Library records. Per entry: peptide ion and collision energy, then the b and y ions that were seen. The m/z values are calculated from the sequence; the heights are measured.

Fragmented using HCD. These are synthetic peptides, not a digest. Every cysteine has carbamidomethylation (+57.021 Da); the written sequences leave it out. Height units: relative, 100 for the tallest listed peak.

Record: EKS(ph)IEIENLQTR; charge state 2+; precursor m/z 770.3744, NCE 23
"760.395","100" <y6>
"1002.521","92" <y8>
"873.479","69" <y7>
"631.352","48" <y5>
"1282.604","39" <y10>
"258.145","33" <b2>
"404.225","28" <y3>
"1115.605","21" <y9>
"276.167","20" <y2>
"667.270","16" <b5>
"705.853","16" <y11²⁺>
"780.354","16" <b6>
"517.309","15" <y4>
"175.119","11" <y1>
"909.396","10" <b7>
"425.143","6" <b3>
"1264.582","5" <b10>

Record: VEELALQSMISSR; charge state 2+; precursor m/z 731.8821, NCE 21
"808.398","100" <y7>
"921.482","96" <y8>
"680.340","80" <y6>
"992.519","80" <y9>
"349.183","61" <y3>
"542.282","57" <b5>
"655.366","51" <b6>
"358.161","44" <b3>
"229.118","36" <b2>
"471.245","35" <b4>
"783.425","28" <b7>
"1105.603","26" <y10>
"462.267","25" <y4>
"617.827","25" <y11²⁺>
"593.308","23" <y5>
"1234.646","22" <y11>
"1114.581","19" <b10>
"262.151","13" <y2>
"870.457","11" <b8>
"1001.497","11" <b9>
"682.348","7" <y12²⁺>
"175.119","5" <y1>
"1201.613","5" <b11>
"553.305","4" <y10²⁺>

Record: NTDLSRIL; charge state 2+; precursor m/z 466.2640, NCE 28
"716.430","100" <y6>
"601.403","58" <y5>
"488.319","52" <y4>
"216.098","33" <b2>
"817.478","9" <y7>
"331.125","8" <b3>
"401.287","8" <y3>
"132.102","5" <y1>
"687.342","5" <b6>
"245.186","3" <y2>
"344.175","3" <b6²⁺>
"800.426","3" <b7>
"409.243","2" <y7²⁺>
"301.205","1" <y5²⁺>